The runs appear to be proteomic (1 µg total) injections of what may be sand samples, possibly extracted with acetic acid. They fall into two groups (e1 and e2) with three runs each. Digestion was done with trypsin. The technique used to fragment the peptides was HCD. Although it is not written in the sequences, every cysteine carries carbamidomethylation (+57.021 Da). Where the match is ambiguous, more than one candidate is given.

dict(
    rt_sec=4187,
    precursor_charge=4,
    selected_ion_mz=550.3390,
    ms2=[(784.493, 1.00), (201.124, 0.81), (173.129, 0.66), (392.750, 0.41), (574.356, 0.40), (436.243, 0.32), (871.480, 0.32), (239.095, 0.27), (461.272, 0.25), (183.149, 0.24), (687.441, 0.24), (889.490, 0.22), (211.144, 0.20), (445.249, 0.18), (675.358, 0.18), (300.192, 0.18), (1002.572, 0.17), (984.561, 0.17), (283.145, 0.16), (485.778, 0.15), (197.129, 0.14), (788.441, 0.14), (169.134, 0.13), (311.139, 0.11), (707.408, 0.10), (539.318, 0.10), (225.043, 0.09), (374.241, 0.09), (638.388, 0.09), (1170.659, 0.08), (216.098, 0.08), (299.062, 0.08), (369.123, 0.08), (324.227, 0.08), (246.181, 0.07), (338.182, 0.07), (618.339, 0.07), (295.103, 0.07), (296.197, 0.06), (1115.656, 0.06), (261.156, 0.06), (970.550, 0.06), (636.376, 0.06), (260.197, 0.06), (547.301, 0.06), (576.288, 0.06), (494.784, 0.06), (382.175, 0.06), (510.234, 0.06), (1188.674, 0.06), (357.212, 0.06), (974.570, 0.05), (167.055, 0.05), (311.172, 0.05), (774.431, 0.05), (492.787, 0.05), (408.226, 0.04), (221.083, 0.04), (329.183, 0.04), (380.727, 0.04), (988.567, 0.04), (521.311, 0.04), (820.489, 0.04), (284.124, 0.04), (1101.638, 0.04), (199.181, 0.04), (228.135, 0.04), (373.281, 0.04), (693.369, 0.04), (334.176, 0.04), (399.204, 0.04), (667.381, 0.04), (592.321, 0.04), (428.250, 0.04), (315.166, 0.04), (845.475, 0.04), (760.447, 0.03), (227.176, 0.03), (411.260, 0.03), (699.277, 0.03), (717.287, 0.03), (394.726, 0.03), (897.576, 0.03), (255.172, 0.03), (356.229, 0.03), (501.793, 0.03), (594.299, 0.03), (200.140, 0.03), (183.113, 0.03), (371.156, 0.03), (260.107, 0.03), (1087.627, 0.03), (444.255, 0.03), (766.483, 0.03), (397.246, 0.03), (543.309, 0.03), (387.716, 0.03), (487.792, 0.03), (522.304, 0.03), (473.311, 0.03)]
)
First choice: TVVPVVGGHAGITIIPLLSQVK [99%]
Mods: none; Theoretical neutral mass: 2197.3198 Da; Error: +3.2 ppm; Bonds covered: 12 of 21; Neutral mass: 2197.327 Da; Order taken from the database: T1-V2, V5-I12, V21-K22
Assignments: 246.18: y(2), 374.24: y(3), 461.27: y(4), 574.36: y(5), 687.44: y(6), 784.49: y(7), 392.75: y(7)^2, 897.58: y(8), 201.12: b(2), 300.19: b(3), 397.25: b(4), 1087.63: b(12), 1188.67: b(13), 356.23: y(3)-18, 357.21: y(3)-17, 766.48: y(7)-18, 183.11: b(2)-18, 1170.66: b(13)-18, 173.13: a(2), 169.13: int VP-28, 183.15: int IP-28, 197.13: int VP, 199.18: int II-28, 200.14: int QV-28, 211.14: int IP, 216.10: int SQ, 227.18: int II, 228.14: int QV, 296.20: int VVP, 311.17: int LSQ-18, 315.17: int SQV, 324.23: int IIP, 329.18: int LSQ, 411.26: int PLLS, 428.25: int LSQV, 539.32: int PLLSQ, 547.30: int PVVGGH, 638.39: int PLLSQV